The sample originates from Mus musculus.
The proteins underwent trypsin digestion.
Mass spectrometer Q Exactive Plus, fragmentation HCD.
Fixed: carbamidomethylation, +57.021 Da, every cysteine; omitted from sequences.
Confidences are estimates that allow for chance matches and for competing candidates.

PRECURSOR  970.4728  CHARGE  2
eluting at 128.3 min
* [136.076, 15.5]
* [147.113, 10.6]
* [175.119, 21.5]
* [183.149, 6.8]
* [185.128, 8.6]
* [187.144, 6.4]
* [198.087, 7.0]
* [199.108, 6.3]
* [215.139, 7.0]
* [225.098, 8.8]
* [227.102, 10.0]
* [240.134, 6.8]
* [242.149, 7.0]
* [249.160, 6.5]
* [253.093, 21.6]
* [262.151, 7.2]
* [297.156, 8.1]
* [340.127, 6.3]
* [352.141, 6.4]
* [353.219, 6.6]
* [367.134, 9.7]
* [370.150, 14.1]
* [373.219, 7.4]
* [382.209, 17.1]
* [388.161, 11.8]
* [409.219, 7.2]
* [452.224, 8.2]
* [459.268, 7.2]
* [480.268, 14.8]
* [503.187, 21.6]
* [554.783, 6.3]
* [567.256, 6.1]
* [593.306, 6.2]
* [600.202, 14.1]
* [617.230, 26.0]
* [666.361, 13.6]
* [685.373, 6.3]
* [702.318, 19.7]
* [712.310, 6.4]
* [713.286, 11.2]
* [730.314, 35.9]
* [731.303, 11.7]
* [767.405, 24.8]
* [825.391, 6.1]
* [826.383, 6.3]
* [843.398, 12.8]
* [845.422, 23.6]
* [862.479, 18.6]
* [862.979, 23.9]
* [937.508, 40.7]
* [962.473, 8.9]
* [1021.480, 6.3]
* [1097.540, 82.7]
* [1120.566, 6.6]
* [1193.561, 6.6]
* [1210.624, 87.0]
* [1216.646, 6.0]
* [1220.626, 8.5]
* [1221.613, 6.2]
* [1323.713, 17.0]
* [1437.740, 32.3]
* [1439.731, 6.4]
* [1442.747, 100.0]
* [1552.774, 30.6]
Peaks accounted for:
y11+ 1210.624
y10+ 1097.540
y9+ 937.508
b6+ 730.314
y13+ 1437.740
y14+ 1552.774
b5+ 617.230
y7+ 767.405
y15++ 845.422
b4+ 503.187
int HD 253.093
y1+ 175.119
a6+ 702.318
y8-H2O+ 862.479
y12+ 1323.713
Imm-Y 136.076
b5-NH3+ 600.202
b3-H2O+ 370.150
y6+ 666.361
b7+ 843.398
b3+ 388.161
b6-NH3+ 713.286
int HDN 367.134
int SH 225.098
y3+ 409.219
y2+ 262.151
int IT 215.139
b6-H2O+ 712.310
int IT-CO 187.144
int SHD 340.127
b7-H2O+ 825.391
Candidates, best first: {"YSHDNIICGITSVAFSR": "confident, 99%"}
Chemical formula: C84H130N24O27S
Explained intensity: 64%
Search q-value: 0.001
Species: Mus musculus
Specificity: one end was not made by the enzyme